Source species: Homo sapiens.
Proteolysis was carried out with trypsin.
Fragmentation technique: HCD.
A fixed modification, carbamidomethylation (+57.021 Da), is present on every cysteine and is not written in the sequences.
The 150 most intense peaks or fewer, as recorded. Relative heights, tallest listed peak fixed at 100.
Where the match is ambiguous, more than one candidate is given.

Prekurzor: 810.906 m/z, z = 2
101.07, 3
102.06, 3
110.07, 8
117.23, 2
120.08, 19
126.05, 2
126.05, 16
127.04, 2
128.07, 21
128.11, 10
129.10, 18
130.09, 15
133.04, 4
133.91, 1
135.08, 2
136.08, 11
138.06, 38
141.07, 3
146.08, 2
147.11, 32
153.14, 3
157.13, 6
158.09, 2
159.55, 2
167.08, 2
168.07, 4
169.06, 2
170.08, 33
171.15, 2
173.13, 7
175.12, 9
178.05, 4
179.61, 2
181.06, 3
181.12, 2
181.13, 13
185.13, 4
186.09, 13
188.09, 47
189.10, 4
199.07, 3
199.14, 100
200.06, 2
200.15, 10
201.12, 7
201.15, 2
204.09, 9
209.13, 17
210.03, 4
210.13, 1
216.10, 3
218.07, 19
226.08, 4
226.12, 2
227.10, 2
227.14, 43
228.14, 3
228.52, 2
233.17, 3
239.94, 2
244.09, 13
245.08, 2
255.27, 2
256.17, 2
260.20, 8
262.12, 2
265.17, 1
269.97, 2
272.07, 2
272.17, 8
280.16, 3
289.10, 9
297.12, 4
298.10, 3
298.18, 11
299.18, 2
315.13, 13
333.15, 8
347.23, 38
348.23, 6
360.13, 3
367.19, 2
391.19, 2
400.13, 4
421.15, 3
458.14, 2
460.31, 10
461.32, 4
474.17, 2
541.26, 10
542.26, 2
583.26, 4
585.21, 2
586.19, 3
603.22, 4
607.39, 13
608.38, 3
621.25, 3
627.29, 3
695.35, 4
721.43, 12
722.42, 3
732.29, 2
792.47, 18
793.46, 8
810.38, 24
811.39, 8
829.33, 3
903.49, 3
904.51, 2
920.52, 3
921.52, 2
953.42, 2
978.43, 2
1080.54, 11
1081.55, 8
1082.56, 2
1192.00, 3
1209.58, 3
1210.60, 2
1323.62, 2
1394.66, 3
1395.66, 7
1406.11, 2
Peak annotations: 147.11: y1+ +K; 260.20: y2+ +I; 347.23: y3+ +S; 460.31: y4+ +I; 607.39: y5+ +F; 721.43: y6+ +N; 792.47: y7+ +A; 920.52: y8+ +Q; 1080.54: y9+ +C; 1394.66: y12+ +ANE; 227.14: b2+ +(+42.01)-AI; 298.18: b3+ +A; 541.26: b5+ +NE; 129.10: y1-H2O+; 130.09: y1-NH3+; 903.49: y8-NH3+; 209.13: b2-H2O+; 280.16: b3-H2O+; 199.14: a2+; 157.13: internal-IA-CO; 158.09: internal-AN-CO; 173.13: internal-IS-CO; 185.13: internal-IA; 186.09: internal-AN; 201.12: internal-IS; 216.10: internal-NE-CO; 226.08: internal-NE-H2O; 244.09: internal-NE; 262.12: internal-NF; 289.10: internal-CQ; 297.12: internal-ANE-H2O; 315.13: internal-ANE; 333.15: internal-ANF; 360.13: internal-CQA; 101.07: immonium Q; 102.06: immonium E; 120.08: immonium F; 133.04: immonium C(cam); 200.15: a2+ iso1; 201.15: a2+ iso2; 210.13: b2-H2O+ iso1; 228.14: b2+ iso1; 348.23: y3+ iso1; 461.32: y4+ iso1; 542.26: b5+ iso1; 722.42: y6+ iso1; 1081.55: y9+ iso1
Best candidate: (+42.01)-AIANECQANFISIK
Posterior probability: 99%
Monoisotopic mass: 1619.7977 Da; Bond coverage: 11 of 13; Protein: Transitional endoplasmic reticulum ATPase (VCP, P55072); Location: 530-543; Precursor neutral mass: 1619.797 Da; Order not fixed by the main ion series: A1-I2, N4-E5